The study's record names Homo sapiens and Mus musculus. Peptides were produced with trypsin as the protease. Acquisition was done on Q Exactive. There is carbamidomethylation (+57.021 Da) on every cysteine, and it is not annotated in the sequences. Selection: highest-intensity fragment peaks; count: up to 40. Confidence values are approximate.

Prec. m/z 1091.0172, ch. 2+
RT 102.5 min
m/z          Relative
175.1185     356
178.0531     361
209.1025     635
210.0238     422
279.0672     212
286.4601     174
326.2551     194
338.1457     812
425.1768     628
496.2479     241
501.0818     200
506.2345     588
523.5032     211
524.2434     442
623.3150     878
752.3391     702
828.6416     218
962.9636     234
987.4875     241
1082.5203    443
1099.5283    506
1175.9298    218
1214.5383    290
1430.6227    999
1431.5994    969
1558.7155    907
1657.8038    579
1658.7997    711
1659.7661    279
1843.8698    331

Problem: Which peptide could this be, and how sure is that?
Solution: AHESVVKSEDFSLPAYMDR
Posterior probability: 99%

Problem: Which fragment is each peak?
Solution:
175.12,y1
209.10,b2
338.15,b3
425.18,b4
496.25,a5
506.23,b5-H2O
524.24,b5
623.32,b6
752.34,y6
1082.52,b10
1099.53,y9
1214.54,y10
1430.62,y12
1558.72,y13
1657.80,y14
1658.80,y14 iso1
1843.87,y16

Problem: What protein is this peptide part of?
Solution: Cytochrome c oxidase subunit 4 isoform 1, mitochondrial (COX4I1, P13073, Homo sapiens), residues 23 to 41.

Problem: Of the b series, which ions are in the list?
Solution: b2, b3, b4, b5, b6 and b10.

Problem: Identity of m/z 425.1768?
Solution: m/z 425.1768 is due to b4, that is, the first 4 residues (AHES), charge 1+.